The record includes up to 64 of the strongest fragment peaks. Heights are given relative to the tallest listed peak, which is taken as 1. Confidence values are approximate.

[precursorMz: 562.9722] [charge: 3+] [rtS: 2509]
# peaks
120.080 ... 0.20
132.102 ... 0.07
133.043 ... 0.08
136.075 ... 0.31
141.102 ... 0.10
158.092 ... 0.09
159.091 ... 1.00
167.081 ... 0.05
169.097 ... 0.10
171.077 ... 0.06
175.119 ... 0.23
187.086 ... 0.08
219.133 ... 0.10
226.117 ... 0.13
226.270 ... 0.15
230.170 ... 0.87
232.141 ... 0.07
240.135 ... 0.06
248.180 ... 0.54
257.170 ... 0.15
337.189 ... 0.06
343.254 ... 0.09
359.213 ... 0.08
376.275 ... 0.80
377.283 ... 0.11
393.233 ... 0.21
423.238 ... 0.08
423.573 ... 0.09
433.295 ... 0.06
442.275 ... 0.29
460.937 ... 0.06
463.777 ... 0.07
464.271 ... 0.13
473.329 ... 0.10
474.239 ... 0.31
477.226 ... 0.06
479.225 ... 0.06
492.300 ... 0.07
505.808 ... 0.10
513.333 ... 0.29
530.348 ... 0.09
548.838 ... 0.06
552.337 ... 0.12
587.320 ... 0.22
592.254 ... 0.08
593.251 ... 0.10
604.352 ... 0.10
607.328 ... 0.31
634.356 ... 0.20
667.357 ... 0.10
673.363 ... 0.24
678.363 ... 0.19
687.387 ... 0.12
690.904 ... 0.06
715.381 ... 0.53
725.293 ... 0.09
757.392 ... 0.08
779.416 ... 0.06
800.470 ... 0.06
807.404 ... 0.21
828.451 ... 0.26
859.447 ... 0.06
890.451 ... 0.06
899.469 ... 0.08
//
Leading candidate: (tmt)-EDLQLWC(cam)HK(tmt) (confidence 99%)
PTMs: a TMT 6/10/11-plex tag on the N-terminus, carbamidomethylation on C7 and a TMT 6/10/11-plex tag on K9; Formula: C70[13C]8H121N17[15N]2O20S; Theoretical neutral mass: 1685.8965 Da; Mass error: -1.0 ppm; Cleavages seen: 8 of 8; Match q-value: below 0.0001; Precursor neutral mass: 1685.895 Da; Stretches of unproven order: none
Peaks accounted for: 376.275 is y1 | 513.333 is y2 | 257.170 is y2++ | 673.363 is y3 | 337.189 is y3++ | 859.447 is y4 | 359.213 is b1 | 474.239 is b2 | 587.320 is b3 | 715.381 is b4 | 687.387 is a4 | 133.043 is imm(C(cam)) | 159.091 is imm(W) | 230.170 is tag ion

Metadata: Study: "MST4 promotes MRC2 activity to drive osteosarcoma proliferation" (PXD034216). organism=Homo sapiens. The sample: strain: SaOS-2; material: osteosarcoma cells; tmt mix: MST4 overexpression and empty vector control, three replicates each. For digestion, trypsin was used. MS2 spectra: HCD, acquired on Orbitrap Fusion.